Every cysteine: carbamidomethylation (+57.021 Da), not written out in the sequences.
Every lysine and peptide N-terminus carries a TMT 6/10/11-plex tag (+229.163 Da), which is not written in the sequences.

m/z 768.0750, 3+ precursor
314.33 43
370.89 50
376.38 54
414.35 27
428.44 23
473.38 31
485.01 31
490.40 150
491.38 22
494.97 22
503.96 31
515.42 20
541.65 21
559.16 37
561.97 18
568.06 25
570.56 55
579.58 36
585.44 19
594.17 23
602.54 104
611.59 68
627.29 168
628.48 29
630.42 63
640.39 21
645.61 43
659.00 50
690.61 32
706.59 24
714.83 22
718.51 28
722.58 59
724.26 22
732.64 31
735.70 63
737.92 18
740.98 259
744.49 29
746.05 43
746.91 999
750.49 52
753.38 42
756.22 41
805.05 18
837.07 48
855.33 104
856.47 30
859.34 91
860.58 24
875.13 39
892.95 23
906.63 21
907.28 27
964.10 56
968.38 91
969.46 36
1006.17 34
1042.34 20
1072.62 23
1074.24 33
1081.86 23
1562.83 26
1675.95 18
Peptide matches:
#1 AITDNDM[+15.9949]QSILDLHNK (confidence 99%)
Modified residues: oxidation on M7 | Monoisotopic mass: 2301.2040 Da | Precursor error: -0.4 ppm | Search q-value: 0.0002 | Source protein: Cysteine-rich secretory protein LCCL domain-containing 1 (CRISPLD1, Q9H336) | Organism: Homo sapiens | Measured neutral mass: 2301.203 Da | Residues the ladder does not order: A1-I2, T3-D4, M7-I10
What each peak is:
  314.33 y3^2
  370.89 y4^2
  376.38 y1
  414.35 b2
  490.40 y2
  491.38 y2 iso1
  602.54 b9-H2O^2
  627.29 y3
  628.48 y3 iso1
  724.26 b11^2
  744.49 b5
  837.07 y12^2
  855.33 y5
  856.47 y5 iso1
  859.34 b6
  964.10 b15^2
  968.38 y6
  969.46 y6 iso1
  1562.83 b12
  1675.95 b13

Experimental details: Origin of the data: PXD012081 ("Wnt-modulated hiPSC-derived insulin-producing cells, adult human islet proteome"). The sample under study is from Homo sapiens. Sample conditions: run type: fraction series; material: hiPSC-derived pancreatic endocrine cells and adult pancreatic islets (mixed in TMT pool); extract: basic pH reversed-phase peptide fraction. Proteolysis: trypsin. The measurements used Orbitrap Fusion as the mass spectrometer and CID for fragmentation. Low-resolution MS/MS; allow 0.5 m/z on fragment masses.